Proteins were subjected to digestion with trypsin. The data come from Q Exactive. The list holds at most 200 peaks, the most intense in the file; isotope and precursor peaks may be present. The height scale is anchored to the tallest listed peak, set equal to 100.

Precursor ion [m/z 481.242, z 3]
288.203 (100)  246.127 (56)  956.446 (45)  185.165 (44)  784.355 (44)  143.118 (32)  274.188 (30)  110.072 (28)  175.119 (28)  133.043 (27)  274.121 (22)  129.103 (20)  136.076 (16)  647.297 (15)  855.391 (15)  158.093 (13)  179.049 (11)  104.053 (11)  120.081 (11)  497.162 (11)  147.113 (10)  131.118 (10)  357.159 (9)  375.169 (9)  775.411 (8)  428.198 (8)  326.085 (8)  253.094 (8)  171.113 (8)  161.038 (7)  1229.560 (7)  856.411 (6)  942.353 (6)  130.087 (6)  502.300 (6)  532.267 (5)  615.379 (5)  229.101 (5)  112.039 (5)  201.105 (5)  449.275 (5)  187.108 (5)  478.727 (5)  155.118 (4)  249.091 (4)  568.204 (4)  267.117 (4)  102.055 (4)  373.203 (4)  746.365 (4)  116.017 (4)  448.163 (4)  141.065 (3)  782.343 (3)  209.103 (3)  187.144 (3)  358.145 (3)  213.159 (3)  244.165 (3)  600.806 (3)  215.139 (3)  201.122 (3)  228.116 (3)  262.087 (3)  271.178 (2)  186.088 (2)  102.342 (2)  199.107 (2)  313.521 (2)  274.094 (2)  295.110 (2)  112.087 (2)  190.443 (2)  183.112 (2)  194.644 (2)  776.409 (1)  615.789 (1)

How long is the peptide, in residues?
Peptide length = 12 residues.

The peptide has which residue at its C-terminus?
R, arginine.

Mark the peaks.
- 175.119: y1
- 288.203: y2
- 532.267: y4
- 647.297: y5
- 784.355: y6
- 855.391: y7
- 428.198: y7^2+
- 956.446: y8
- 478.727: y8^2+
- 1229.560: y10
- 213.159: b2
- 158.093: y1-17
- 271.178: y2-17
- 185.165: a2
- 187.144: internal IT-28
- 209.103: internal AH
- 215.139: internal IT
- 246.127: internal LC(+57.02)-28
- 253.094: internal HD
- 274.121: internal LC(+57.02)
- 357.159: internal C(+57.02)IT-18
- 375.169: internal C(+57.02)IT
- 497.162: internal HDED
- 102.055: E immonium
- 110.072: H immonium
- 112.087: R-17 immonium
- 133.043: C(cam) immonium

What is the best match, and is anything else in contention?
VLC(+57.02)ITAHDEDIR (prob. 0.99)

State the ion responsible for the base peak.
m/z: 288.203 | Ion: y2 | Description: the last 2 residues (IR), charge 1+

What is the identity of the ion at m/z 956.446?
Ion: y8. m/z: 956.446. Corresponds to the last 8 residues (TAHDEDIR), charge 1+.

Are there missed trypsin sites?
There are none.